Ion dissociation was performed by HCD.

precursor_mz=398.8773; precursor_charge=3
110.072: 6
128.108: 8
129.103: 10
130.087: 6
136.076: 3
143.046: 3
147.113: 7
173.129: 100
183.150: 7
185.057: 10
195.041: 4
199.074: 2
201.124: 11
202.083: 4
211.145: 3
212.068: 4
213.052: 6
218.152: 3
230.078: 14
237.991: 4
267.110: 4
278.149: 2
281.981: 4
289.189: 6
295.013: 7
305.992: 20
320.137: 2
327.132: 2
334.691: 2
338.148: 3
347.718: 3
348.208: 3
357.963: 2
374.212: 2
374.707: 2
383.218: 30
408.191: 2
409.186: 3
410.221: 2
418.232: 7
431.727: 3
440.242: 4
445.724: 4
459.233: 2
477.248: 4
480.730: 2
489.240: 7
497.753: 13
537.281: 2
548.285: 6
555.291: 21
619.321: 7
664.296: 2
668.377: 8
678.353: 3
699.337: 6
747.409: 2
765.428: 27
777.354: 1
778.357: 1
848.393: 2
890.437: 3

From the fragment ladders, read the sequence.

The neutral mass of the precursor (m/z 398.8773, 3+) is 1193.610 Da.

y ladder (C-terminus first), start = water + proton (19.018):
y1 147.113: +128.095 = K
y2 218.152: +71.039 = A
y3 289.189: +71.037 = A
y4 418.232: +129.043 = E
y5 555.291: +137.059 = H
y6 668.377: +113.086 = L/I
y7 765.428: +97.051 = P
The whole peptide (MH+) lies 429.19 above the last y ion, matching an unassigned stretch

Combined: <gap 429.19>PLHEAAK. These steps give only the mass of each gap. Any L could be I.

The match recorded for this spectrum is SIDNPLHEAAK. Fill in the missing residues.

Gap 429.19 -> SIDN (429.186)
Whole peptide: calculated 1193.604 Da, measured 1193.610.

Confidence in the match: near certain, 99%
Ions assigned:
imm(H): 110.07
y1-H2O: 129.10
y1-NH3: 130.09
y1: 147.11
a2: 173.13
PL-CO internal: 183.15
b2: 201.12
DN-CO internal: 202.08
PL internal: 211.15
y2: 218.15
DN internal: 230.08
HE internal: 267.11
y5^2+: 278.15
y3: 289.19
HEA-H2O internal: 320.14
DNP internal: 327.13
y6^2+: 334.69
HEA internal: 338.15
y7-H2O^2+: 374.21
y7-NH3^2+: 374.71
y7^2+: 383.22
HEAA internal: 409.19
y4: 418.23
y8-NH3^2+: 431.73
y8^2+: 440.24
PLHE internal: 477.25
b9-NH3^2+: 480.73
b9^2+: 489.24
y9^2+: 497.75
y5-H2O: 537.28
PLHEA internal: 548.29
y5: 555.29
PLHEAA internal: 619.32
y6: 668.38
y7: 765.43